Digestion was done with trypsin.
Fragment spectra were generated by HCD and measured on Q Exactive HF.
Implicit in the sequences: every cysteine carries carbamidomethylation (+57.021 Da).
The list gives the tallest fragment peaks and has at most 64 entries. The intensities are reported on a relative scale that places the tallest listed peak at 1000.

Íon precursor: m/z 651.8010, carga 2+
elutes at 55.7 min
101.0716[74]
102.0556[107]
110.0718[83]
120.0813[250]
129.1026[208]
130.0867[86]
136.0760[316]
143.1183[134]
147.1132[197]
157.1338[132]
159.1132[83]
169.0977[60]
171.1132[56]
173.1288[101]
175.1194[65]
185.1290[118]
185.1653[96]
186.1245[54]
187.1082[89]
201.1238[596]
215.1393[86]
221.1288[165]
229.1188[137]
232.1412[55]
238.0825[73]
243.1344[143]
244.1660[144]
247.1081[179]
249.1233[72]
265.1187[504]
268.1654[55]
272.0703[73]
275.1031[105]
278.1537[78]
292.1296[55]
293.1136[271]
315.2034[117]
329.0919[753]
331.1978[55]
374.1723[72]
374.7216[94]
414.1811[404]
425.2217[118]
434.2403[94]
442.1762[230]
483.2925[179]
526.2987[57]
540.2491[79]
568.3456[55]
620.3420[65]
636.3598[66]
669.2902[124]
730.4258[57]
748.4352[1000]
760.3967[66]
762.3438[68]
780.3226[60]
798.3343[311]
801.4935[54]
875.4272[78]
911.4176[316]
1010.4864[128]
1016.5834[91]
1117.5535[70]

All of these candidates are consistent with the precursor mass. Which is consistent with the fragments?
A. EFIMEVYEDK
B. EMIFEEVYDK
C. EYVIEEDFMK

Option C. How many b and y ions does each candidate match? 1 for A, 2 for B and 9 for C.

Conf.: secure, 99%
Identified fragments: y1 147.1132 | y2 278.1537 | y3 425.2217 | y4 540.2491 | y5 669.2902 | y6 798.3343 | y7 911.4176 | y8 1010.4864 | b2 293.1136 | y1-H2O 129.1026 | y1-NH3 130.0867 | y6-H2O 780.3226 | b2-H2O 275.1031 | b3-H2O 374.1723 | a1 102.0556 | a2 265.1187 | immonium F 120.0813 | immonium Y 136.0760